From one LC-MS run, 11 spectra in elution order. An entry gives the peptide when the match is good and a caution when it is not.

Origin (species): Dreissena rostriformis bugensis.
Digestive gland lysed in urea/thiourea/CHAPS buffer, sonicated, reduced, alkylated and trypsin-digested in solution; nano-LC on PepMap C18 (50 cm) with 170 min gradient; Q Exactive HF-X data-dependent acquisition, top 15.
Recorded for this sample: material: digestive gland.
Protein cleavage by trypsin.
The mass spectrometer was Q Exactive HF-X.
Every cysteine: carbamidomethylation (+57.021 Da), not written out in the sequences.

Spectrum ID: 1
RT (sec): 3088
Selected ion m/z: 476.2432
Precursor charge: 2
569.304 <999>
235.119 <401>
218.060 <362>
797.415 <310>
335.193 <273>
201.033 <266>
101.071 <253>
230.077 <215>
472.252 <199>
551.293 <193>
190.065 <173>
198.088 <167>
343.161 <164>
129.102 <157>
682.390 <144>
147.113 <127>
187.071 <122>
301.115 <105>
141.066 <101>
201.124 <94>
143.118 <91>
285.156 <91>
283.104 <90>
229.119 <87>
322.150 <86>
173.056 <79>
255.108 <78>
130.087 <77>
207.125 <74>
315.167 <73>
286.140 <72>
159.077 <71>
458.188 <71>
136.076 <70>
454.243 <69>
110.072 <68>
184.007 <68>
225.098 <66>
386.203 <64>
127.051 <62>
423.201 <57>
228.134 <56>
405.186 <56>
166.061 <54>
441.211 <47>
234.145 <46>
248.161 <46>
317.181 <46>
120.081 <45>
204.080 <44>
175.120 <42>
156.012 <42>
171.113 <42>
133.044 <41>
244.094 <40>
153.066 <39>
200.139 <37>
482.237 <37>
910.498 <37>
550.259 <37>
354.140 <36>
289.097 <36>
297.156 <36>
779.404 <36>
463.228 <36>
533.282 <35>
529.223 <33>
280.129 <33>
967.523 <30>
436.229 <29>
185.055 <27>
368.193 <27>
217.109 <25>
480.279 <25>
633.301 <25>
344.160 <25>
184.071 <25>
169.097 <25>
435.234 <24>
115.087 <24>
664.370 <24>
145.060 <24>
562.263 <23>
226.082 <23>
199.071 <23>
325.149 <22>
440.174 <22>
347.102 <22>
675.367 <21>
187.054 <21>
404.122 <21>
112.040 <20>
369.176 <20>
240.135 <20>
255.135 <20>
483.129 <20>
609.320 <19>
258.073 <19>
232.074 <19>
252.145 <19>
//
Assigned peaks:
  147.11 y1 +K
  234.15 y2 +S
  480.28 y4 +FV
  609.32 y5 +E
  244.09 b2 +EN
  343.16 b3 +V
  129.10 y1-H2O
  130.09 y1-NH3
  226.08 b2-H2O
  325.15 b3-H2O
  315.17 a3
  120.08 Imm-F
Sequence: ENVEFVSK [about even]

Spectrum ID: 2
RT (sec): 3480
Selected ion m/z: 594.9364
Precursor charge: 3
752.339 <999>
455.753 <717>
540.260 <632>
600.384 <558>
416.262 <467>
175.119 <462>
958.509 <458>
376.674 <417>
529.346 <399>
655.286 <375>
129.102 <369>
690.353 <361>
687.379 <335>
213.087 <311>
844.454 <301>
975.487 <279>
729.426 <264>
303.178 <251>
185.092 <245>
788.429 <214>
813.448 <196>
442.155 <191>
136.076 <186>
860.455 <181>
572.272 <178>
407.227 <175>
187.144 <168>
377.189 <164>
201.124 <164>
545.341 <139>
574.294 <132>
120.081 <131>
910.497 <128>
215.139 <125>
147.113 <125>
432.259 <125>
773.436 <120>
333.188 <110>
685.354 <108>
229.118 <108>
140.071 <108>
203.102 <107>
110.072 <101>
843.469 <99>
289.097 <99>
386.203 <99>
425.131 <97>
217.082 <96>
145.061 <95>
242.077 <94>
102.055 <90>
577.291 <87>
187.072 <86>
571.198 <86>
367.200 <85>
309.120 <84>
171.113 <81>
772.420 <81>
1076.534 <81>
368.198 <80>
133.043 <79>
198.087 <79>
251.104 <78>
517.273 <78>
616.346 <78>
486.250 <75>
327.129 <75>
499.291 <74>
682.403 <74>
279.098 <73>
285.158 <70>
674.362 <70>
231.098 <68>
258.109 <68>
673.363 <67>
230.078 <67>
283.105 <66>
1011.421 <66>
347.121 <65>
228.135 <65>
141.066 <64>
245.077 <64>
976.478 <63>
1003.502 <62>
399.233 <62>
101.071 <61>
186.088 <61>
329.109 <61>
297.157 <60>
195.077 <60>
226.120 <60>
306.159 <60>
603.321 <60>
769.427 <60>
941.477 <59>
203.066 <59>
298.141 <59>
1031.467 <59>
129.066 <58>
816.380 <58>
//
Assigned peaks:
  175.12 y1 +R
  306.16 y2 +M
  540.26 y4 +YA
  655.29 y5 +D
  752.34 y6 +P
  376.67 y6++
  1011.42 y9 +GSD
  187.07 b2 +AD
  386.20 b4 +KA
  572.27 b6 +GE
  685.35 b7 +L
  1031.47 b11
  297.16 b3-H2O
  298.14 b3-NH3
  185.09 b4-NH3++
  258.11 AGE internal
  347.12 SGSD internal
  102.06 Imm-E
  136.08 Imm-Y
Sequence: ADKAGELSGSDPDYAMR [almost certain]

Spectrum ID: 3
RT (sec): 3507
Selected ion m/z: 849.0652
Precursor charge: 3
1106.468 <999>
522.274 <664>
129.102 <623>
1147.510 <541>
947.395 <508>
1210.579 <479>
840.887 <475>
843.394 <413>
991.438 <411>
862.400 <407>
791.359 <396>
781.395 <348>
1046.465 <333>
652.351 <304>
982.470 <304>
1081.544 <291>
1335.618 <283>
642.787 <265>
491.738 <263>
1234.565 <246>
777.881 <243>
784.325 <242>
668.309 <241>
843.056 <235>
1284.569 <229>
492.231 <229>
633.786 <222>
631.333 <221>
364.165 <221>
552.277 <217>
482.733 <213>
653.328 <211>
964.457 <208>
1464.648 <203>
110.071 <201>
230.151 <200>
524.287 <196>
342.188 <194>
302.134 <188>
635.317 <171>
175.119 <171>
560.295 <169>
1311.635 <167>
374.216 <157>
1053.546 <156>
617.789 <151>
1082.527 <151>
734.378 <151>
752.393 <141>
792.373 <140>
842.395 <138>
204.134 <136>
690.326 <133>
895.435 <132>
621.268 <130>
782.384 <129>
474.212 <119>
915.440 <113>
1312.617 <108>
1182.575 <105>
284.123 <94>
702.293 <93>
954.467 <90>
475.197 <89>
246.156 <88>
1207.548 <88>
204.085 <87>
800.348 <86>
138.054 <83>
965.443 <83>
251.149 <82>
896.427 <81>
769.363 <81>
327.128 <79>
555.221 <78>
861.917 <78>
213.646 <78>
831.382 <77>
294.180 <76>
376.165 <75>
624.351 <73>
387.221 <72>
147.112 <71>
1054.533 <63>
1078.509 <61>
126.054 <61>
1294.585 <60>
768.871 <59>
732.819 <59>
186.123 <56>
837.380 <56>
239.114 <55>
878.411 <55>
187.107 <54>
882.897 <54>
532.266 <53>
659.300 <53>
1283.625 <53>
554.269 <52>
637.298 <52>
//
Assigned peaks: -
Sequence: unidentified

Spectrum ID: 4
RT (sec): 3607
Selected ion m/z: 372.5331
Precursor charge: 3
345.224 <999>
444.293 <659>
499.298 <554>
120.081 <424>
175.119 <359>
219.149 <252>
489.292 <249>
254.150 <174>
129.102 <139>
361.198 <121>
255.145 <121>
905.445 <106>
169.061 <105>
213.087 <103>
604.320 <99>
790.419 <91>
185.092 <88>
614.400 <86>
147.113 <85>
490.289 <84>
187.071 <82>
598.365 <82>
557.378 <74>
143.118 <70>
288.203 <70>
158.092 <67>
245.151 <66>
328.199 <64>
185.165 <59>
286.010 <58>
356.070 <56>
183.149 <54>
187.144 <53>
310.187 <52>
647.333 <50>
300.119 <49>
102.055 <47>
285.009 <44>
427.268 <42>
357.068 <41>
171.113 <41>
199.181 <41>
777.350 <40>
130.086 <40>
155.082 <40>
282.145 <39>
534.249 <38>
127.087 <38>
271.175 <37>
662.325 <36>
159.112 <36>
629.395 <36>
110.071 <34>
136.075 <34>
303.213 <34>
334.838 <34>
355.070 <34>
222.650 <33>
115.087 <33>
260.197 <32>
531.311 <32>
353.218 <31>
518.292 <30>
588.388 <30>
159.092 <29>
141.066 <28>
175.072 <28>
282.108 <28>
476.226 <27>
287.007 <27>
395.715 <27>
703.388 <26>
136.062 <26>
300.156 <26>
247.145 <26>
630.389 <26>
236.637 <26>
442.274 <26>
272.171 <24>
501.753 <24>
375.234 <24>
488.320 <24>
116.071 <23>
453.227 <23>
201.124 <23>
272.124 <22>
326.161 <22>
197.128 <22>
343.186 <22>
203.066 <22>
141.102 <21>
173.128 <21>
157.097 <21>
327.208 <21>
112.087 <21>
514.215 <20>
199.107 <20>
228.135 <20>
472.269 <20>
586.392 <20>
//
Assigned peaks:
  147.11 y1 +K
  303.21 y2 +R
  489.29 y3 +W
  245.15 y3++
  604.32 y4 +D
  703.39 y5 +V
  790.42 y6 +S
  395.72 y6++
  905.45 y7 +D
  453.23 y7++
  501.75 y8++ +P
  334.84 y8+++
  129.10 y1-H2O
  130.09 y1-NH3
  472.27 y3-NH3
  236.64 y3-NH3++
  183.15 a2
  112.09 Imm-R-NH3
  159.09 Imm-W
Sequence: LPDSVDWRK [highly likely]

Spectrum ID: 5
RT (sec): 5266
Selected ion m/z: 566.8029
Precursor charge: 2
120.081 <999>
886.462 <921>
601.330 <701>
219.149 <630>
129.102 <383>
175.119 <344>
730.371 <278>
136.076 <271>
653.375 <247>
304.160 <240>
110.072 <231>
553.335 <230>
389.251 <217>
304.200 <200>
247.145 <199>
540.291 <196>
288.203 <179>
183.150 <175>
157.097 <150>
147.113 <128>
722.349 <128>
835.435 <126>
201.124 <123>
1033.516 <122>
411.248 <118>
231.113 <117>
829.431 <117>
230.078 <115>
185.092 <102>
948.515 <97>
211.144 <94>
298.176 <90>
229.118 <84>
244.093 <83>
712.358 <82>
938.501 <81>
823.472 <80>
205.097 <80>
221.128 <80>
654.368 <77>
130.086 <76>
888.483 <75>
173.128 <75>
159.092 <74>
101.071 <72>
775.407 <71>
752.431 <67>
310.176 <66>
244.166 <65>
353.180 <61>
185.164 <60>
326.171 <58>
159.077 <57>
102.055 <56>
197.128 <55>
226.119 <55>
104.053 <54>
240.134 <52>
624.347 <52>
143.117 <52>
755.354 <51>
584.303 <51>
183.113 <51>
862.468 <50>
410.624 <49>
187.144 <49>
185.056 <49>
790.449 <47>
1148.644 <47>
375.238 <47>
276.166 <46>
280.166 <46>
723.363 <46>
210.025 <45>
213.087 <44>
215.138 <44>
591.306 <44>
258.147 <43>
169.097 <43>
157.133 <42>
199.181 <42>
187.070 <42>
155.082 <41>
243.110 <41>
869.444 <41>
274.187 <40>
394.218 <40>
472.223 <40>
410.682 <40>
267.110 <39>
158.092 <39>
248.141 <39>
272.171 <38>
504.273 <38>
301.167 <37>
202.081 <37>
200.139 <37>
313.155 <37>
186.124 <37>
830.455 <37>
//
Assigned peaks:
  175.12 y1 +R
  288.20 y2 +L
  504.27 y4 +TD
  591.31 y5 +S
  722.35 y6 +M
  835.44 y7 +L
  948.52 y8 +L
  185.09 b2 +SP
  298.18 b3 +L
  730.37 b7
  158.09 y1-NH3
  280.17 b3-H2O
  712.36 b7-H2O
  157.10 a2
  104.05 Imm-M
Sequence: SPLLMSTDLR [almost certain]

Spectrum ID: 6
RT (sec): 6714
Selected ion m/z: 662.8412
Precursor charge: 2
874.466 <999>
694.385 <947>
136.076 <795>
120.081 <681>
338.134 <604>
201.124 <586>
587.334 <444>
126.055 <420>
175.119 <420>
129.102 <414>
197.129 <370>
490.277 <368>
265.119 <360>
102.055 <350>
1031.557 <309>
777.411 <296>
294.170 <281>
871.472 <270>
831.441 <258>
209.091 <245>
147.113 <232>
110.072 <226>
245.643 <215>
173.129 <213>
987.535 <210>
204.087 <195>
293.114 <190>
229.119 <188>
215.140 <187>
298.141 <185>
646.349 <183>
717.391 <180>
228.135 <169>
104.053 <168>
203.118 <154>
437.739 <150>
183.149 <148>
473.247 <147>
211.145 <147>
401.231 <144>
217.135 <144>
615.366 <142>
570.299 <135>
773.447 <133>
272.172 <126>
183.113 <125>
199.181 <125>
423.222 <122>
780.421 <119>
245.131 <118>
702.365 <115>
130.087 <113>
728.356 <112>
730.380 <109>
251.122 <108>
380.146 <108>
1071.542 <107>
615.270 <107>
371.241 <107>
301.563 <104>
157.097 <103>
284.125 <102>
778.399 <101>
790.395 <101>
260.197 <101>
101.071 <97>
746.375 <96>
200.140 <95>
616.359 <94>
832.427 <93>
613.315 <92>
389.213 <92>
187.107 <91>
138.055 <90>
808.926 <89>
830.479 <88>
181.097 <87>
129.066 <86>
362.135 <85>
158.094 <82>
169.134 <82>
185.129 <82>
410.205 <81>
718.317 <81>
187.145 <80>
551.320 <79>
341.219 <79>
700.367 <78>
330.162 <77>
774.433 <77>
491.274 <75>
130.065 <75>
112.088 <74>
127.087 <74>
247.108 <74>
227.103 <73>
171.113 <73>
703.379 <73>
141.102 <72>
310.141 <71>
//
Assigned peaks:
  175.12 y1 +R
  272.17 y2 +P
  371.24 y3 +V
  615.37 y5 +MI
  831.44 y7 +TD
  1031.56 y9 +SL
  293.11 b2 +YE
  380.15 b3 +S
  158.09 y1-NH3
  362.14 b3-H2O
  265.12 a2
  102.06 Imm-E
  104.05 Imm-M
  112.09 Imm-R-NH3
  136.08 Imm-Y
Sequence: YESLTDMIVPR picked at isotope +1 [highly likely]

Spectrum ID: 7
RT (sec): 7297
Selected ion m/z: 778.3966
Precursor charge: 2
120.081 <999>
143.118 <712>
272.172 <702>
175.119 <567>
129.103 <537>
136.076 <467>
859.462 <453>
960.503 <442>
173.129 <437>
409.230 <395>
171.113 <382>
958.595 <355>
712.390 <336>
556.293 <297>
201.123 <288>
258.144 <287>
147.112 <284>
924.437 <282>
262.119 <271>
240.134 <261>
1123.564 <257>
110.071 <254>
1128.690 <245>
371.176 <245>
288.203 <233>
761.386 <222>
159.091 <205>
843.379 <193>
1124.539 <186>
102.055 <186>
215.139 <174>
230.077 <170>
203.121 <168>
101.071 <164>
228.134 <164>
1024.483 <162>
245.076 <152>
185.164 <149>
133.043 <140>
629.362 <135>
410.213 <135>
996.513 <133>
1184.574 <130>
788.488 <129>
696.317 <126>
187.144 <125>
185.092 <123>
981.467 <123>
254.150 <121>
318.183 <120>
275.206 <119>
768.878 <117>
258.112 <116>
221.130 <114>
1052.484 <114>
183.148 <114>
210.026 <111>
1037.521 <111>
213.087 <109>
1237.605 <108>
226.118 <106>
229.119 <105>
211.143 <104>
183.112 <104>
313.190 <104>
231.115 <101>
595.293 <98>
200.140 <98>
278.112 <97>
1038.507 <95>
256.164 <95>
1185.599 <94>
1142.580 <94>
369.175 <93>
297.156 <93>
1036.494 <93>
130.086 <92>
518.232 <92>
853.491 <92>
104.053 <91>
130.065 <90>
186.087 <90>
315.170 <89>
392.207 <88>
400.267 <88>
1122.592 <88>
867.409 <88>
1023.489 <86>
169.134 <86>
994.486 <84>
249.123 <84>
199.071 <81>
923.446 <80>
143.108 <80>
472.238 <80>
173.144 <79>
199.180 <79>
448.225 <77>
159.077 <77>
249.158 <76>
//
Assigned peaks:
  175.12 y1 +R
  409.23 y3 +PH
  556.29 y4 +F
  712.39 y6 +GV
  859.46 y7 +F
  960.50 y8 +T
  1123.56 y9 +Y
  1237.61 y10 +N
  171.11 b2 +GI
  318.18 b3 +F
  595.29 b5 +NY
  392.21 y3-NH3
  472.24 y8-NH3++
  981.47 b9-H2O
  143.12 a2
  768.88 precursor-H2O++
  110.07 Imm-H
  120.08 Imm-F
  136.08 Imm-Y
Sequence: GIFNYTFGVFPHR picked at isotope +1 [almost certain]

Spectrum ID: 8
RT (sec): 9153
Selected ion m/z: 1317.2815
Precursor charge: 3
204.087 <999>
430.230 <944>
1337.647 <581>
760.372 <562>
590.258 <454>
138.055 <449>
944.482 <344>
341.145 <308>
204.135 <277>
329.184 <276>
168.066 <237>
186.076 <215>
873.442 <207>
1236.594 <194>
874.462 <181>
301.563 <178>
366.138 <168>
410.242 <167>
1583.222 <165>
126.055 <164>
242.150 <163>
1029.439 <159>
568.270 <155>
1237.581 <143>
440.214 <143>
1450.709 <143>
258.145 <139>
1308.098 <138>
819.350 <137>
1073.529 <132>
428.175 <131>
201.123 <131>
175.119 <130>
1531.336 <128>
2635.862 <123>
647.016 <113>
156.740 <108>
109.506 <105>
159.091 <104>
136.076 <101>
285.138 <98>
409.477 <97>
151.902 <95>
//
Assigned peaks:
  204.14 y2 +GK
  430.23 y4 +PE
  590.26 y5 +C
  760.37 y7 +GL
  873.44 y8 +L
  944.48 y9 +A
  1073.53 y10 +E
  1236.59 y11 +Y
  1337.65 y12 +T
  1450.71 y13 +I
  242.15 b3 +AGI
  329.18 b4 +S
  1583.22 y27-NH3++
  201.12 IS internal
  258.15 GIS internal
  341.15 PDQ internal
  428.18 SPDQ internal
  440.21 PDQV internal
  568.27 PDQVQ internal
  136.08 Imm-Y
Sequence: AGISPDQVQVVELHDCFSCN[Deamidated]ELITYEALGLCPEGK [about even]; alternatively AGISPDQVQVVELHDCFSCNELITYEALGLCPEGK picked at isotope +1 [less likely]; alternatively AGISPDQVQ[Deamidated]VVELHDCFSCNELITYEALGLCPEGK [less likely]; alternatively AGISPDQ[Deamidated]VQVVELHDCFSCNELITYEALGLCPEGK [less likely]

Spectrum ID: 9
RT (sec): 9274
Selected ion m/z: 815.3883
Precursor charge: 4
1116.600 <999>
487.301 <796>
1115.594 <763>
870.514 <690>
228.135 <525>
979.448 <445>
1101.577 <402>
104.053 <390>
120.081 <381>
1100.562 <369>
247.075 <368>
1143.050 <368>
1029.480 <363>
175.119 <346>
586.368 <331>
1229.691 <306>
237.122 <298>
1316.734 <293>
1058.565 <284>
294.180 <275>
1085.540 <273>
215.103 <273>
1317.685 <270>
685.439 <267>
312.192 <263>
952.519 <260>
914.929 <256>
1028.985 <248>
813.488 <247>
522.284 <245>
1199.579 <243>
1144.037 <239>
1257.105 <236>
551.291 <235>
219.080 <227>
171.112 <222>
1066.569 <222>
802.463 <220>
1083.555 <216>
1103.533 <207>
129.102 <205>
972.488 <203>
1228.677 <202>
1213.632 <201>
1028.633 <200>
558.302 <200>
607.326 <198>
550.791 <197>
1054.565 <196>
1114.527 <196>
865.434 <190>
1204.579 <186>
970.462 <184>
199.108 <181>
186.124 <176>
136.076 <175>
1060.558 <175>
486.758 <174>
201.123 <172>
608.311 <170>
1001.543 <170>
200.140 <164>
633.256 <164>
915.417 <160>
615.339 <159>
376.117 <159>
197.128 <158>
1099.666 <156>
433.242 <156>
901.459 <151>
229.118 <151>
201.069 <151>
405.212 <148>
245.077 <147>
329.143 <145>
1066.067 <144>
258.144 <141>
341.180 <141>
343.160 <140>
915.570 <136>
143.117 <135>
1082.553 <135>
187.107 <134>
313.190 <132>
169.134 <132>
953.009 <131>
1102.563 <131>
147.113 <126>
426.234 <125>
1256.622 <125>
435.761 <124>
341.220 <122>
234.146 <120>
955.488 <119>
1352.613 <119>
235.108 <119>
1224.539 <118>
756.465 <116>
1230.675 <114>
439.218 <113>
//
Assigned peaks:
  147.11 y1 +K
  234.15 y2 +S
  608.31 y5 +STW
  865.43 y7 +EK
  1224.54 y10 +EDD
  1352.61 y11 +K
  914.93 y15++
  979.45 y16++ +E
  1028.99 y17++ +V
  1085.54 y18++ +L
  1143.05 y19++ +D
  1199.58 y20++ +L
  1256.62 y21++ +N
  247.08 b2 +MD
  376.12 b3 +E
  633.26 b6 +SGI
  129.10 y1-H2O
  970.46 y16-H2O++
  219.08 a2
  258.14 SGI internal
  341.22 ILN internal
  343.16 NLD internal
  405.21 FEK internal
  104.05 Imm-M
  120.08 Imm-F
  1029.48 y17++ 13C
Sequence: MDESGILNLDLVETVFEKEDDEKSTWSK picked at isotope +1 [about even]; alternatively MDESGILN[Deamidated]LDLVETVFEKEDDEKSTWSK [about even]

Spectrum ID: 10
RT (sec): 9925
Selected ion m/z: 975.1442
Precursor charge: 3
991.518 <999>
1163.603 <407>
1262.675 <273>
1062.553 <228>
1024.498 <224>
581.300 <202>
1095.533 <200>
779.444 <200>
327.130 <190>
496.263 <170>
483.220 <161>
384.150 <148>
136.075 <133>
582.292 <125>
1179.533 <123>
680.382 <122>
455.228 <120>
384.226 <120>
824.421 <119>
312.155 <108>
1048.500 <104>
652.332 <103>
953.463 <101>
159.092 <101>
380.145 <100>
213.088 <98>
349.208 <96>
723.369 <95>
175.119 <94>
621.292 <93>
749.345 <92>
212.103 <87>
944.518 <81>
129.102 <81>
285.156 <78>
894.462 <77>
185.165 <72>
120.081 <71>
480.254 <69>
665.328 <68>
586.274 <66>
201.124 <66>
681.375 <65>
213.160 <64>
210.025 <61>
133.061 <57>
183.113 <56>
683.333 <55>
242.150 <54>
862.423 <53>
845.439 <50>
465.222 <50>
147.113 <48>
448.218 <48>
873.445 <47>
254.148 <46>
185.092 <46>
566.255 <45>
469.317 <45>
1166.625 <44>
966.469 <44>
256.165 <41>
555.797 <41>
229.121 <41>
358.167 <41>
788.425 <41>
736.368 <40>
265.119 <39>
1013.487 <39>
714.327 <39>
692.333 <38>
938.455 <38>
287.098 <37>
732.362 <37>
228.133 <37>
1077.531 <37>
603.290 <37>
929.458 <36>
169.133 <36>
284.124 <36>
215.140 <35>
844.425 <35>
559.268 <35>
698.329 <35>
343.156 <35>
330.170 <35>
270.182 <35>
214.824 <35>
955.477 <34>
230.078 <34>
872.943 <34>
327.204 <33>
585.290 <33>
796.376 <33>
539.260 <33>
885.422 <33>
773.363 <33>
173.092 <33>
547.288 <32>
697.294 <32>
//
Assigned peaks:
  147.11 y1 +K
  183.11 y3++ +FA
  581.30 y5 +ST[Formyl]
  779.44 y7 +VV
  894.46 y8 +D
  991.52 y9 +P
  496.26 y9++
  1062.55 y10 +A
  1163.60 y11 +T
  582.29 y11++
  1262.68 y12 +V
  681.38 y13++ +V
  824.42 y16++ +NDG
  872.94 y17++ +P
  938.46 y18++ +M
  265.12 b2 +YT
  380.15 b3 +D
  621.29 b5 +LQ
  749.35 b7 +GA
  862.42 b8 +L
  1048.50 b9 +W
  1179.53 b10 +M
  129.10 y1-H2O
  201.12 y2-NH3
  929.46 y18-H2O++
  844.43 b8-H2O
  173.09 TA internal
  185.09 PD-CO internal
  212.10 PN internal
  213.09 PD internal
  229.12 DL internal
  230.08 ND internal
  242.15 LQ internal
  256.17 GVV internal
  284.12 APD internal
  287.10 NDG internal
  312.16 PDV internal
  327.13 PND internal
  330.17 TDL internal
  483.22 PNDGV internal
  120.08 Imm-F
  136.08 Imm-Y
  159.09 Imm-W
  873.45 y17++ 13C
Sequence: YTDLQGALWMPNDGVVTAPDVVST[Formyl]FAK [about even]; alternatively YTDLQGALWMPNDGVVTAPDVVS[Formyl]TFAK [about even]

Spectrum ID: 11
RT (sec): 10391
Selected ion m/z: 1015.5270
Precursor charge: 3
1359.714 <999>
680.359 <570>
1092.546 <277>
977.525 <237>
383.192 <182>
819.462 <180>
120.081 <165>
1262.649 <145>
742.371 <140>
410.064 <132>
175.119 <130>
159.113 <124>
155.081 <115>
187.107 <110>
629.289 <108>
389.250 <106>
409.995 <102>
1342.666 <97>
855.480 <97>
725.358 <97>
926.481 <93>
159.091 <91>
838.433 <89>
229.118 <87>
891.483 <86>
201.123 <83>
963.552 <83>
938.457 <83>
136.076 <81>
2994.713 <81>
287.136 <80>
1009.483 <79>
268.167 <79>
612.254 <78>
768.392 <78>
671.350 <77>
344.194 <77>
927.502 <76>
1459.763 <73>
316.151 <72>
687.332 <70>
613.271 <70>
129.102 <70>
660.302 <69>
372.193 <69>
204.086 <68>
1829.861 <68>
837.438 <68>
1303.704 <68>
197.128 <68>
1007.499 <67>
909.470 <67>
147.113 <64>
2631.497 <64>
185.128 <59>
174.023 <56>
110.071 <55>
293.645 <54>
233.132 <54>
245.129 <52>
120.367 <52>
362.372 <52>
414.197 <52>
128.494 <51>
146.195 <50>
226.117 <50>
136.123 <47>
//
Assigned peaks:
  175.12 y1 +R
  389.25 y3 +TL
  819.46 y7
  977.53 y9 +SA
  1092.55 y10 +D
  1262.65 y12 +GL
  1359.71 y13 +P
  680.36 y13++
  372.19 b4
  629.29 b6 +QE
  742.37 b7 +I
  926.48 b9 +LA
  1342.67 y13-NH3
  671.35 y13-H2O++
  612.25 b6-NH3
  725.36 b7-NH3
  837.44 b8-H2O
  838.43 b8-NH3
  909.47 b9-NH3
  344.19 a4
  155.08 PG internal
  159.11 VS-CO internal
  185.13 LA internal
  187.11 VS internal
  197.13 VP internal
  201.12 VE-CO internal
  229.12 VE internal
  268.17 PGL internal
  316.15 SVE internal
  383.19 EVPG internal
Sequence: GSNLQEILASTGVSVEVPGLDSASETITLR picked at isotope +1 [highly likely]